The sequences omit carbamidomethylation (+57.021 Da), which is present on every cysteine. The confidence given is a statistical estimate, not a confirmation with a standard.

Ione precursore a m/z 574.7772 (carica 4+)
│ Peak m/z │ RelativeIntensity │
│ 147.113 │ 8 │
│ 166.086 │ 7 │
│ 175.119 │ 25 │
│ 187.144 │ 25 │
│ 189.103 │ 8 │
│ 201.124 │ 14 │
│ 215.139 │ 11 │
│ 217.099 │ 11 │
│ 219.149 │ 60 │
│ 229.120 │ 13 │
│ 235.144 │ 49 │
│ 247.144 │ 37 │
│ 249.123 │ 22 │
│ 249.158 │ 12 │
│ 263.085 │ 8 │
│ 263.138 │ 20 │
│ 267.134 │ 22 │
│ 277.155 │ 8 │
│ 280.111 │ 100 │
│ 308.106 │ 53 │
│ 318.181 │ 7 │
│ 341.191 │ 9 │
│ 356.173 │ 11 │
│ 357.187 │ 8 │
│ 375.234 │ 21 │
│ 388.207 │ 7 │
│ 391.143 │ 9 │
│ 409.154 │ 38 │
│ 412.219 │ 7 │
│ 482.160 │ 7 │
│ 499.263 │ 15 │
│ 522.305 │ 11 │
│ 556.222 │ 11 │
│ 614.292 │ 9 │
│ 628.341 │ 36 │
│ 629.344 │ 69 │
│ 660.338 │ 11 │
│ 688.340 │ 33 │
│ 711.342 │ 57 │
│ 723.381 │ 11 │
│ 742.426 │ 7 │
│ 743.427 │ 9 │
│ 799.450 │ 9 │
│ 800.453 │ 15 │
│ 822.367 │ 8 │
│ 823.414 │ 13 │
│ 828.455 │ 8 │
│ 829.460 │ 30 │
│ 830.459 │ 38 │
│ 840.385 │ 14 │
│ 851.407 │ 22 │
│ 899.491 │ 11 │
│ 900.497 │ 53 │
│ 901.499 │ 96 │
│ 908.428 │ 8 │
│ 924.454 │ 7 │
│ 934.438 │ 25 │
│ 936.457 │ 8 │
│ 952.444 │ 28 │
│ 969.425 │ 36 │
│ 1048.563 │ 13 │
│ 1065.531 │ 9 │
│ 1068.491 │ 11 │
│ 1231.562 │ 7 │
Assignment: AERPSFYTIYVEEPDSAGHK, probability 99%
Molecular formula: C103H150N26O34
Monoisotopic mass: 2295.0808 Da
Error: -0.5 ppm
Matched intensity: 24%
Neutral mass: 2295.080 Da
Order not shown by the fragments: A1-R3, P4-F6, S16-A17, G18-H19
Identified fragments:
y1: 147.113
y3: 341.191
y7++: 356.173
b3: 357.187
y5: 499.263
y6: 614.292
b6: 688.340
y7: 711.342
y8-H2O: 822.367
a7: 823.414
y8: 840.385
b7: 851.407
a8: 924.454
b8-H2O: 934.438
b8: 952.444
y9: 969.425
b9: 1065.531
y10: 1068.491
y11: 1231.562

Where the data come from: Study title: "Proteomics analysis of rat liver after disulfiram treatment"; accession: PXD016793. The material is from Rattus norvegicus. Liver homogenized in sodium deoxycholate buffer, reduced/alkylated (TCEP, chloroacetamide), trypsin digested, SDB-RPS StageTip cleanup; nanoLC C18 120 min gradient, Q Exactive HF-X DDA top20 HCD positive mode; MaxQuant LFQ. Digestion enzyme: trypsin. Method used for fragmentation: HCD.